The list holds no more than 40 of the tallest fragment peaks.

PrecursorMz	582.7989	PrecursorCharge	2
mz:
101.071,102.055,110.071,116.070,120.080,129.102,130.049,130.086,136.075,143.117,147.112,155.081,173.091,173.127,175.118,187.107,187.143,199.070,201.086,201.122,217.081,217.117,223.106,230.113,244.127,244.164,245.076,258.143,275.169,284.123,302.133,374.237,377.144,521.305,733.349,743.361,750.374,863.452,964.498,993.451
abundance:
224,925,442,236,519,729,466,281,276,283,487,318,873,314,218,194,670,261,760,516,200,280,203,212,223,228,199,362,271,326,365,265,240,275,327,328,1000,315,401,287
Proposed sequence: AETINDFVQK
Est. probability: 0.99
Close rivals: nothing close
PTMs: none | Error: +0.9 ppm | Share of listed intensity explained: 58% | Backbone bonds with an ion: 7 of 9 | Neutral mass: 1163.583 Da
Fragment matches:
147.11,y1
275.17,y2
374.24,y3
521.31,y4
750.37,y6
863.45,y7
964.50,y8
201.09,b2
302.13,b3
129.10,y1-H2O
130.09,y1-NH3
258.14,y2-NH3
733.35,y6-NH3
284.12,b3-H2O
173.09,a2
377.14,internal NDF
101.07,immonium Q
102.06,immonium E
120.08,immonium F

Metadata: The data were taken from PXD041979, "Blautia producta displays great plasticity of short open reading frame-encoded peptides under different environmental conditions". Organism of origin: Blautia producta ATCC 27340 = DSM 2950. Conditions of this sample: strain: DSM 2950; genome: CP039126; material: cells; time: exponential phase; medium: YCFA; extract: low-molecular-weight fraction, basic depletion (ACN/TEAB). Proteolytic enzyme: trypsin. The method of fragmentation was HCD.